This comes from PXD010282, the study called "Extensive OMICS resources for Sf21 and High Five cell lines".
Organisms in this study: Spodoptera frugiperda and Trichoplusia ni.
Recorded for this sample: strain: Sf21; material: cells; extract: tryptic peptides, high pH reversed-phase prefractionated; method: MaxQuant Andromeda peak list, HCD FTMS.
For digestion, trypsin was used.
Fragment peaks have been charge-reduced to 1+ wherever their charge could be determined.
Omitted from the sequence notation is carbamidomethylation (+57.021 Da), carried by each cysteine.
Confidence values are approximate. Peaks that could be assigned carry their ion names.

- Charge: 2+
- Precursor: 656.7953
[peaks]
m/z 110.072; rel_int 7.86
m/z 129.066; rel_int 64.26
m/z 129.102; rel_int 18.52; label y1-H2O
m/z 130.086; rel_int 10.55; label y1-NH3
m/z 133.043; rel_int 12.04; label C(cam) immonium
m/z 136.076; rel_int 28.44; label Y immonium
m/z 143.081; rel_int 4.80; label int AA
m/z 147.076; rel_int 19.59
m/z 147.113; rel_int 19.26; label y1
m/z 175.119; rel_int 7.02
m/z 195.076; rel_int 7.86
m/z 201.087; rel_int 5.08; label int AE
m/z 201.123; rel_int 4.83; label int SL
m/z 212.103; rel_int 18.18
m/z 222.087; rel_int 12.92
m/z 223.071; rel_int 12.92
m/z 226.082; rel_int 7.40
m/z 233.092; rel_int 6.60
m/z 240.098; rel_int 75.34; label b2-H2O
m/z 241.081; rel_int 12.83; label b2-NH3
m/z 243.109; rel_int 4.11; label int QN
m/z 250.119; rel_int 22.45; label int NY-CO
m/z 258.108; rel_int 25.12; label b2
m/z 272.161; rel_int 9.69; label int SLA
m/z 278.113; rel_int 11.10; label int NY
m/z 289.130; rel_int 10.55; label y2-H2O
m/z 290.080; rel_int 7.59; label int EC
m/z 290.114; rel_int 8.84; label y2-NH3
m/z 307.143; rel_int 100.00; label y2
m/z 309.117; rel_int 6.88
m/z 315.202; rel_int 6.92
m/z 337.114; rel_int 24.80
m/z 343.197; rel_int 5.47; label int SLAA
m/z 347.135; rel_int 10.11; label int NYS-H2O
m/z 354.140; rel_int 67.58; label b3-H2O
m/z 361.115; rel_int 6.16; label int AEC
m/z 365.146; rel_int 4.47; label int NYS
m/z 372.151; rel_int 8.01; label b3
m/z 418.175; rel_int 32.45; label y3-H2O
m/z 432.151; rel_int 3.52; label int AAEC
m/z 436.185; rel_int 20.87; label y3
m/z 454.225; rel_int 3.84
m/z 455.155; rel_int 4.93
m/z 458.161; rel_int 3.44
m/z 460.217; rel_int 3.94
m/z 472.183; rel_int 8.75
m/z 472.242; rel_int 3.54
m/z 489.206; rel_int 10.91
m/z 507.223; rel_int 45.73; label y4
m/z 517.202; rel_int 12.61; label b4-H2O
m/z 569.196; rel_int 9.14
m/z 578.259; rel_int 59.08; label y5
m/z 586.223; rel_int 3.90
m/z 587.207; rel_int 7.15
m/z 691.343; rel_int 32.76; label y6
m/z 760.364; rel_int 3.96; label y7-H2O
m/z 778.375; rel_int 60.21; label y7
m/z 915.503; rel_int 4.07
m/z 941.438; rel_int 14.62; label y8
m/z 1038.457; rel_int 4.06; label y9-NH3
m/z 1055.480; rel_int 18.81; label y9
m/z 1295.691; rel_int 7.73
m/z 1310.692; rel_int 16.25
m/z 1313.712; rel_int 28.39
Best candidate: EQNYSLAAECK - 99%
Modified residues: only the fixed ones
Elemental formula: C54H85N15O21S
Backbone bonds with an ion: 9 of 10
Source protein: Condensin complex subunit 3 isoform X1 (LOC118274883, A0A9R0DT66)
Protein's organism: Spodoptera frugiperda
Residues the ladder does not order: E1-Q2